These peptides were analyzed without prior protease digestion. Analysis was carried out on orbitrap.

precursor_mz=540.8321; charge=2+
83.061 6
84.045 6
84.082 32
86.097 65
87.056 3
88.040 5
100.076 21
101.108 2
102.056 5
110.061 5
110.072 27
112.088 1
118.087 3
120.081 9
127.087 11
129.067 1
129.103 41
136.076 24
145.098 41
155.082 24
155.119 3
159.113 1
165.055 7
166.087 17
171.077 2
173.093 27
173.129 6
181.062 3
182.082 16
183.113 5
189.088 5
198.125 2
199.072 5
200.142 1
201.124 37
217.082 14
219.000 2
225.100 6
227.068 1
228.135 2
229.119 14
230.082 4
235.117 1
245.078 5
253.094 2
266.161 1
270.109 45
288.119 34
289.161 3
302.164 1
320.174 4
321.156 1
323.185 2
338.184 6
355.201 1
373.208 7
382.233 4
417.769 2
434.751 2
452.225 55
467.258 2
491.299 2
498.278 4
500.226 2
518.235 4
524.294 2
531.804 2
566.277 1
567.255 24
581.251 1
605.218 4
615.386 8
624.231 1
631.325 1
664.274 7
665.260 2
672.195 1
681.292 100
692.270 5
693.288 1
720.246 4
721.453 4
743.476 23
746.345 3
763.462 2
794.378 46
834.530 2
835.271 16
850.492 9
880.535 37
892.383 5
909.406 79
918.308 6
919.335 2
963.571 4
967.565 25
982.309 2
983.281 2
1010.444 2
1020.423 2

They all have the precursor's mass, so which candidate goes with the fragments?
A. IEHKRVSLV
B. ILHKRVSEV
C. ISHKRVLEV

(C)
Per candidate, the matched b and y ions number 6 for A, 5 for B and 11 for C.

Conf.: secure, 99%
Peak identities: 84.045 is E-18 immonium, 84.082 is K-17 immonium, 86.097 is L/I immonium, 100.076 is y1-18, 101.108 is K immonium, 102.056 is E immonium, 110.072 is H immonium, 112.088 is R-17 immonium, 118.087 is y1, 173.129 is a2, 183.113 is b2-18, 201.124 is b2, 229.119 is y2-18, 320.174 is b3-18, 338.184 is b3, 417.769 is b7^2, 615.386 is y5, 721.453 is b6, 743.476 is y6, 834.530 is b7, 880.535 is y7, 963.571 is b8, 967.565 is y8